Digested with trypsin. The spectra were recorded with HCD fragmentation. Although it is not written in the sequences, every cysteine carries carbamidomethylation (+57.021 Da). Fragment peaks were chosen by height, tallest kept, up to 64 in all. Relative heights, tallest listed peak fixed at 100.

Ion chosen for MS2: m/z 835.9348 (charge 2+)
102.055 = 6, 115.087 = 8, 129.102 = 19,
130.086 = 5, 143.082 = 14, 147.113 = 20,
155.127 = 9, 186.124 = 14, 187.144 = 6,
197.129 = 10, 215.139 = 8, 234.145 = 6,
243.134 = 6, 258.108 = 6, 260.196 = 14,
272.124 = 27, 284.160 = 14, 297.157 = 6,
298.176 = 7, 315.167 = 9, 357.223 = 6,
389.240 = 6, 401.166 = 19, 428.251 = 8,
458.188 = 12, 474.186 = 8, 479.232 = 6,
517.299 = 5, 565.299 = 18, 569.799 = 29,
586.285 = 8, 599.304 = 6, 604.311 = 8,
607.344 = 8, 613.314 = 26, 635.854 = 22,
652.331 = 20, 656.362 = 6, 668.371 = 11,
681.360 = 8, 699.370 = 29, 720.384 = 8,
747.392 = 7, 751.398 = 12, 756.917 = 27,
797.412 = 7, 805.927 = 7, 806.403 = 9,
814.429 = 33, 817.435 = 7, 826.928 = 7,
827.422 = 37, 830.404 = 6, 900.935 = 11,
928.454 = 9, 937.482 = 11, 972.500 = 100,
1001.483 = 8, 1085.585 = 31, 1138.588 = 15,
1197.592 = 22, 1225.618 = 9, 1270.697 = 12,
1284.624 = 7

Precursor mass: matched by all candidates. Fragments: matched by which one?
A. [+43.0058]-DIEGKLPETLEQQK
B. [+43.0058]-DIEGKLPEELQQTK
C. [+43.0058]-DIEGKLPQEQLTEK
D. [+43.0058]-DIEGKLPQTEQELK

D; [+43.0058]-DIEGKLPQTEQELK. A count of matched b and y ions gives 12 for A, 12 for B, 13 for C and 16 for D.

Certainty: 0.99
Fragment matches:
102.055 Imm-E
129.102 y1-H2O
130.086 y1-NH3
147.113 y1
186.124 int GK
215.139 int IE-CO
243.134 int IE
258.108 int EQ
260.196 y2
272.124 b2
297.157 int EGK-H2O
315.167 int EGK
389.240 y3
401.166 b3
428.251 int IEGK
458.188 b4
517.299 y4
586.285 b5
607.344 y10++
635.854 y11++
681.360 b6-H2O
699.370 b6
747.392 y6
756.917 y13++
826.928 prec-H2O++
827.422 prec-NH3++
972.500 y8
1085.585 y9
1270.697 y11
Probably co-isolated: AAEDSPYWVSPAYSK/2 at m/z 835.89, with b2 143.082, y2 234.145, b5 474.186, y5 565.299, y6 652.331, y7 751.398, y8 937.482, y10 1197.592, y11 1284.624